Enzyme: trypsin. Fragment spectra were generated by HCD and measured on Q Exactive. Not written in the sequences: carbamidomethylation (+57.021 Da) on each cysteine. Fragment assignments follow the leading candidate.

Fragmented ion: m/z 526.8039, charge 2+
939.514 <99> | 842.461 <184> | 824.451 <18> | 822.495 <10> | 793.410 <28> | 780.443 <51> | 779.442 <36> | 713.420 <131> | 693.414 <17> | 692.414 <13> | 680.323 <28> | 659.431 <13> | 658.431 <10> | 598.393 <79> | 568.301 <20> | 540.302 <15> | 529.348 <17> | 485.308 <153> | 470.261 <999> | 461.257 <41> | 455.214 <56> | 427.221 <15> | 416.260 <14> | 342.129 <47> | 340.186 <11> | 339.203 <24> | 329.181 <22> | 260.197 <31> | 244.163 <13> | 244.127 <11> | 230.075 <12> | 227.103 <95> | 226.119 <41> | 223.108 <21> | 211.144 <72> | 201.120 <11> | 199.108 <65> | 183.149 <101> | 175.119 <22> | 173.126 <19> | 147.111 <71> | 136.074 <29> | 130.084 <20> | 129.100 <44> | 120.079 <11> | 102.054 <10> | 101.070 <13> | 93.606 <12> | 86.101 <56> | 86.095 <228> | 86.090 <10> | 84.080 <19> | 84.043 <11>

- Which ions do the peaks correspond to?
  E-H2O immonium 84.043 | K-NH3 immonium 84.080 | L/I immonium 86.095 | Q immonium 101.070 | E immonium 102.054 | y1-NH3 130.084 | y1 147.111 | a2 183.149 | internal-PE-CO 199.108 | b2 211.144 | internal-PQ 226.119 | internal-PE 227.103 | y2 260.197 | internal-LPQ 339.203 | b3 340.186 | internal-PED 342.129 | a4 427.221 | b4 455.214 | y8-H2O^2 461.257 | y8^2 470.261 | y4 485.308 | a5 540.302 | b5 568.301 | y5 598.393 | internal-PEDLPQ 680.323 | y6 713.420 | b7 793.410 | y7-H2O 824.451 | y7 842.461 | y8 939.514

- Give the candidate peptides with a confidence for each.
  {"LPEDLPQIK": "secure"}

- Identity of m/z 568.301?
  m/z 568.301 is labelled b5, which refers to the first 5 residues (LPEDL), charge 1+.

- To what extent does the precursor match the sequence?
  From the calculated m/z, 526.8030, an error of +1.8 ppm follows.

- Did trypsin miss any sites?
  Zero missed sites.

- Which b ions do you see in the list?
  b2, b3, b4, b5 and b7.